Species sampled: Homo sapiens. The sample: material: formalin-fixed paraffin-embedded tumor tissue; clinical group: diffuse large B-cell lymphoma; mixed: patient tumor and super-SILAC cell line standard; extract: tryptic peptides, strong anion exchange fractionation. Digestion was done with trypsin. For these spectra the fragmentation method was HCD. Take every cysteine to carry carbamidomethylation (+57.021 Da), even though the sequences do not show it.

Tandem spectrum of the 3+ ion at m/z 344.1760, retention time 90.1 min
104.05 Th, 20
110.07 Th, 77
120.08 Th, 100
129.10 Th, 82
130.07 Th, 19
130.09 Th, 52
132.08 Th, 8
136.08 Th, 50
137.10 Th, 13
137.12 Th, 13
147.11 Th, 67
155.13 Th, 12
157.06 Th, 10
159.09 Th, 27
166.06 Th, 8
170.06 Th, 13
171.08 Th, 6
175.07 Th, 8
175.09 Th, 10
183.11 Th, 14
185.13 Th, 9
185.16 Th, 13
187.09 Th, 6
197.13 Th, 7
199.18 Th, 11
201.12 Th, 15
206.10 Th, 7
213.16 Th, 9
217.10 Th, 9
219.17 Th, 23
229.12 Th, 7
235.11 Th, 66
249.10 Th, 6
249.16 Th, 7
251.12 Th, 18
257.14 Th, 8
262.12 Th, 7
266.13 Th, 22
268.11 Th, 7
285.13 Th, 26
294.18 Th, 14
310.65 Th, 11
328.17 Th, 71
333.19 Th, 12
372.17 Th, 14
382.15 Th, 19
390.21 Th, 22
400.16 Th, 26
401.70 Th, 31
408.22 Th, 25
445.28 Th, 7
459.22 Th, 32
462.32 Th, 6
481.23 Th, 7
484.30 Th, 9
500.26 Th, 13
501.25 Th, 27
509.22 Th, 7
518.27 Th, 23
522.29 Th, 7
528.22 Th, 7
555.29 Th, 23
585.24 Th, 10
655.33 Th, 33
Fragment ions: Imm-F (120.08), y1-H2O (129.10), Imm-H (110.07), y5²⁺ (328.17), y1 (147.11), y1-NH3 (130.09), y5 (655.33), y7²⁺ (459.22), y6²⁺ (401.70), y4-NH3 (501.25), Imm-W (159.09), FH internal (285.13), DFH internal (400.16), y4 (518.27), HQ internal (266.13), y3 (390.21), a2 (201.12), QGW internal (372.17), y4-H2O (500.26), y2 (333.19), FH-CO internal (257.14), b2 (229.12), DFHQ internal (528.22), HQGW internal (509.22)
First choice: LDFHQGWK, 0.99
Formula: C49H67N13O12; Precursor error: +2.9 ppm; Bond coverage: 7 of 7; Organism: Homo sapiens